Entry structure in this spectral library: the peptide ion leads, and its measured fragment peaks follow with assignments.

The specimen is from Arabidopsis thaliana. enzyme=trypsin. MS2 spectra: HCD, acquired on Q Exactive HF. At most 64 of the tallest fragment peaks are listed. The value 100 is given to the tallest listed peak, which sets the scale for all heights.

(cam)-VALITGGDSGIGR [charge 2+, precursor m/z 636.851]
- 228.135   100 = b2
- 819.396   87 = y9
- 200.139   63 = a2
- 1045.564   61 = y11
- 932.480   58 = y10
- 341.219   43 = b3
- 718.348   38 = y8
- 489.278   33 = y5
- 1116.600   19 = y12
- 630.360   17
- 376.209   16
- 175.119   14 = y1
- 627.807   12
- 225.099   12
- 272.172   11
- 815.441   11
- 693.352   10
- 627.311   10
- 794.454   9
- 693.019   9
- 1117.589   9
- 661.326   9 = y7
- 593.349   8
- 743.346   8
- 466.277   8
- 630.694   8
- 867.987   8
- 183.113   8
- 896.456   8
- 155.082   8
- 1047.544   8
- 730.434   7
- 693.687   7
- 632.330   7
- 593.015   6
- 159.092   6
- 630.030   6
- 409.232   6
- 800.412   6
- 199.180   6
- 882.459   5
- 729.933   5
- 215.139   5 = int(IT)
- 868.501   5
- 228.171   5
- 574.343   5
- 255.145   5
- 618.795   5
- 632.079   5
- 803.969   5
- 809.421   5
- 772.733   5
- 734.380   5
- 1030.506   4
- 677.857   4
- 1134.566   4
- 832.445   4
- 465.291   4
- 624.358   4
- 801.383   4 = y9-H2O
- 624.686   4
- 772.401   4
- 567.786   4
- 903.486   4
Assignment confidence: 0.85

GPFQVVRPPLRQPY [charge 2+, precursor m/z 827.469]
- 870.484   100 = y7
- 745.934   75
- 624.374   61 = b11 2+
- 784.448   59 = b7
- 818.956   44 = parent-NH3 2+
- 1108.631   42 = y9-NH3
- 688.402   40 = b12 2+
- 279.134   39 = y2
- 674.406   29
- 1009.559   28 = y8-NH3
- 155.082   28 = b2
- 1194.596   28
- 1358.772   24 = b12-NH3
- 175.120   21
- 1207.701   21 = y10-NH3
- 167.082   21
- 1155.612   20
- 853.457   20 = y7-NH3
- 650.346   20
- 430.209   20 = b4
- 751.397   18
- 549.301   17
- 1426.727   17
- 818.456   15 = parent-H2O 2+
- 302.151   14 = b3
- 143.118   13
- 529.279   13 = b5
- 184.108   13
- 226.119   12 = int(QP)
- 1205.718   12
- 260.107   12
- 389.183   12 = y3-H2O
- 1335.757   12 = y11-NH3
- 767.427   11 = b7-NH3
- 319.176   11
- 852.445   11
- 1011.488   11
- 1097.542   11
- 501.282   10 = a5
- 286.142   10
- 628.349   10 = b6
- 512.251   10 = b5-NH3
- 1330.781   10
- 713.867   9
- 448.253   9
- 314.115   9
- 1230.722   9 = b11-NH3
- 1091.638   9 = b10
- 1068.527   8
- 819.947   8
- 756.444   8
- 810.460   8
- 232.111   8
- 484.257   8
- 943.512   8
- 185.092   8
- 331.144   8
- 486.307   8
- 775.428   8
- 905.434   8
- 373.186   7 = int(PFQ)
- 147.113   7
- 745.383   7
- 1482.829   7 = y12-NH3
Assignment confidence: 0.99